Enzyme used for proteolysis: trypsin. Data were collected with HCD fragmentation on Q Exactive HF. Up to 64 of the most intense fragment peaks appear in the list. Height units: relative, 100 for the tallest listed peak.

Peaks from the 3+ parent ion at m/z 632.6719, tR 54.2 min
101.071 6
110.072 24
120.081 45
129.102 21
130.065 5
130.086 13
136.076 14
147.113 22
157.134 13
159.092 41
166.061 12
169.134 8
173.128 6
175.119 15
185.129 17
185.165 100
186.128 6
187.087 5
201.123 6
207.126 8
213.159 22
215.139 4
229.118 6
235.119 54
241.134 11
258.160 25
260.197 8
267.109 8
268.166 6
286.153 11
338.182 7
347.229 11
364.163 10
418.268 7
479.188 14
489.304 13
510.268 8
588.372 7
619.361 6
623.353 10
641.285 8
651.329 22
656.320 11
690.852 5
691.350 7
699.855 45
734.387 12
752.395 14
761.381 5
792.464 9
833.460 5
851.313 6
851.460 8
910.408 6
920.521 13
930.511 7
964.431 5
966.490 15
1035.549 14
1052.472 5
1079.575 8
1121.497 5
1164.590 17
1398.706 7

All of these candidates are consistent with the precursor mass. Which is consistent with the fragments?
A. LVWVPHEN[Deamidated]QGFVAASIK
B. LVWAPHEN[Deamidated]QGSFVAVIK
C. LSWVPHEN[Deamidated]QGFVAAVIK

A: LVWVPHEN[Deamidated]QGFVAASIK.

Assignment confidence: 0.98
Peak labels:
147.113	y1
260.197	y2
347.229	y3
418.268	y4
489.304	y5
588.372	y6
792.464	y8
920.521	y9
1035.549	y10
1164.590	y11
651.329	y12²⁺
1398.706	y13
699.855	y13²⁺
213.159	b2
129.102	y1-H2O
130.086	y1-NH3
201.123	y4-NH3²⁺
690.852	y13-H2O²⁺
185.165	a2
207.126	int PH-CO
235.119	int PH
267.109	int HE
364.163	int PHE
479.188	int PHEN[Deamidated]
101.071	imm. Q
110.072	imm. H
120.081	imm. F
159.092	imm. W
691.350	y13-H2O²⁺ 13C